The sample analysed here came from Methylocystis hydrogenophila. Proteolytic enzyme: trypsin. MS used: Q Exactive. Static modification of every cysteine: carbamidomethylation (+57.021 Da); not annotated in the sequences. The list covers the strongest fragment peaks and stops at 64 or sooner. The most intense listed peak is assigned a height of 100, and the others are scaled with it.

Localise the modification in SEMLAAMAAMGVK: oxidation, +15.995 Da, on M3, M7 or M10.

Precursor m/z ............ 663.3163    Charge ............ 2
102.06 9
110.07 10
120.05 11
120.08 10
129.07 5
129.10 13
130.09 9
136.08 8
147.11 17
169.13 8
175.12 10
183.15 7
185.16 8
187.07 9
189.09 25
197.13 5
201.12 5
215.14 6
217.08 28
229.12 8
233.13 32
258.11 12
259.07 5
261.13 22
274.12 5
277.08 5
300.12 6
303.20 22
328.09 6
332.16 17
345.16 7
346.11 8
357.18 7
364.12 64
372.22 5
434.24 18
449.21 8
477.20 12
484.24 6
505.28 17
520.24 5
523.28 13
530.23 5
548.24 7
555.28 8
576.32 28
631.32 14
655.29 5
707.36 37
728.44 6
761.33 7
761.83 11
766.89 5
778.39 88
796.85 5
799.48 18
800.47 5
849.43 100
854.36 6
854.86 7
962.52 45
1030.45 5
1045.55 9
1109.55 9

The answer is M3, corresponding to SEM[Oxidation]LAAMAAMGVK. On the basis of b_3+ at 364.12, y_8+ at 778.39 and y_9+ at 849.43, the site that fits is M3, not M7. There is a fit between b_3+ at 364.12, y_8+ at 778.39 and y_9+ at 849.43 and M3, and none between b_3+ at 364.12, y_8+ at 778.39 and y_9+ at 849.43 and M10.

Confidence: 0.99
Fragment matches:
- immonium E, 102.06
- y_1-H2O+, 129.10
- y_1-NH3+, 130.09
- y_1+, 147.11
- a_2+, 189.09
- b_2+, 217.08
- int(M[Oxidation]L-CO), 233.13
- int(EM[Oxidation]-H2O), 259.07
- int(M[Oxidation]L), 261.13
- int(AAM), 274.12
- int(EM[Oxidation]), 277.08
- b_3-CH4SO+, 300.12
- y_3+, 303.20
- int(M[Oxidation]LA), 332.16
- int(AAMA), 345.16
- b_3-H2O+, 346.11
- b_3+, 364.12
- y_4+, 434.24
- a_4+, 449.21
- b_4+, 477.20
- b_5-CH4SO+, 484.24
- y_5+, 505.28
- a_5+, 520.24
- y_11-CH4SO++, 523.28
- b_5-H2O+, 530.23
- b_5+, 548.24
- y_11++, 555.28
- y_6+, 576.32
- precursor-CH4SO++, 631.32
- y_7+, 707.36
- y_8+, 778.39
- y_9+, 849.43
- y_10+, 962.52
- y_11-CH4SO+, 1045.55
- y_11+, 1109.55